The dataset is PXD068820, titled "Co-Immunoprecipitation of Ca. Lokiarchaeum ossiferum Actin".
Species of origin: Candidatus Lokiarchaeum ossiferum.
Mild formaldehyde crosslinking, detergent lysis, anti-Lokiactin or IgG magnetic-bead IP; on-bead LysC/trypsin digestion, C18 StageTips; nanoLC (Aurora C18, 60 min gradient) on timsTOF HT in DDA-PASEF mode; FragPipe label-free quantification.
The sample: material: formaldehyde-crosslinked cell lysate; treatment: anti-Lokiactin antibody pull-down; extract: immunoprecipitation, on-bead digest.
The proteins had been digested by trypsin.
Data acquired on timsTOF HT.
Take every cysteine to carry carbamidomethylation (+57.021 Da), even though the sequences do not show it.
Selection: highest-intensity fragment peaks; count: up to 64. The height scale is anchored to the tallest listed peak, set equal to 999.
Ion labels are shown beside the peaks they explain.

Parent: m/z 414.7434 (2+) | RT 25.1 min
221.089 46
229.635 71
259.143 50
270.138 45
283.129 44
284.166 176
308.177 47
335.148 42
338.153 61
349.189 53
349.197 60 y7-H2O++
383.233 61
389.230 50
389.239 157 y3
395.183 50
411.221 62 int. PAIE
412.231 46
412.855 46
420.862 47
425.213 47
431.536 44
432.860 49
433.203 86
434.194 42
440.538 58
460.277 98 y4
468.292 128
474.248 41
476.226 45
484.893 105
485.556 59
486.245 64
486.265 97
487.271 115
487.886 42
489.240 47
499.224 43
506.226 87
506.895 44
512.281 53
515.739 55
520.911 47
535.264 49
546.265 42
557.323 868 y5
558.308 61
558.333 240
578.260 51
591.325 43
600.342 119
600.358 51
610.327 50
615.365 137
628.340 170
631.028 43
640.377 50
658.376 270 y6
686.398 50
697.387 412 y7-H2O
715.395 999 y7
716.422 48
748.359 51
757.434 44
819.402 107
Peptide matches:
1. IGTPAIEK | 99%
Chemical formula: C37H65N9O12 | Monoisotopic mass: 827.4753 Da | Precursor mass error: -3.6 ppm | Intensity explained: 44% | Backbone bonds with an ion: 5 of 7 | Protein match: HEAT repeat domain-containing protein (NEF87_001299, A0ABY6HRA4) | Residues whose order the peaks leave open: I6-K8